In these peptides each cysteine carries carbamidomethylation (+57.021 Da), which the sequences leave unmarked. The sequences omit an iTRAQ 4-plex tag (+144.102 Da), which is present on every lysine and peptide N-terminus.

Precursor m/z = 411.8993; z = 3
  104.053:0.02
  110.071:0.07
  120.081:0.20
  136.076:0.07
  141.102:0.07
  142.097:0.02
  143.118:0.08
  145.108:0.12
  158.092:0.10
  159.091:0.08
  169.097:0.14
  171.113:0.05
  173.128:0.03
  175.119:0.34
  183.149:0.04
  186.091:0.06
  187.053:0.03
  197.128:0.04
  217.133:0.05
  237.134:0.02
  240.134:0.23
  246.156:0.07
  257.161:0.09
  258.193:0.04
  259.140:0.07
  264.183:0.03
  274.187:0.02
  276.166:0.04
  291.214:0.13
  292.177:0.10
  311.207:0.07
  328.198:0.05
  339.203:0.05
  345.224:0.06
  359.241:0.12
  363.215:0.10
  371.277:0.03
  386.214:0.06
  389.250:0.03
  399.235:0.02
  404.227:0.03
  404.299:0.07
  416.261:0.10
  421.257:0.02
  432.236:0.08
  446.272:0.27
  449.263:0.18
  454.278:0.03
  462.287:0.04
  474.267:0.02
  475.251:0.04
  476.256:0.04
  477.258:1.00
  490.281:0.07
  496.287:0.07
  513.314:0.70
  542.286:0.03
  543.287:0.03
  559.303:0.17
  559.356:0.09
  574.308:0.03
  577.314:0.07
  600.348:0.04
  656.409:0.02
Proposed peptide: FANPFPAAVR, 99%
Molecular formula: C56[13C]3H88N15[15N]O13 | Theoretical neutral mass: 1232.6788 Da | Intensity explained: 63% | Cleavages seen: 9 of 9 | Organism: Mus musculus | Measured neutral mass: 1232.676 Da | Order not fixed by the main ion series: none
Annotated peaks:
175.12  y1
274.19  y2
345.22  y3
416.26  y4
513.31  y5
257.16  y5²⁺
292.18  b1
363.22  b2
477.26  b3
574.31  b4
158.09  y1-NH3
328.20  y3-NH3
399.24  y4-NH3
496.29  y5-NH3
264.18  a1
449.26  a3
141.10  int PA-CO
143.12  int AV-CO
169.10  int PA
171.11  int AV
240.13  int PAA
339.20  int PAAV
120.08  F immonium
145.11  cleaved tag

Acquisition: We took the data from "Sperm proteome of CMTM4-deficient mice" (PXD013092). Sample source (organism): Mus musculus. Conditions of this sample: material: sperm; itraq mix: Cmtm4 knockout and wild type. Proteins were digested with trypsin. Acquisition was done on Q Exactive.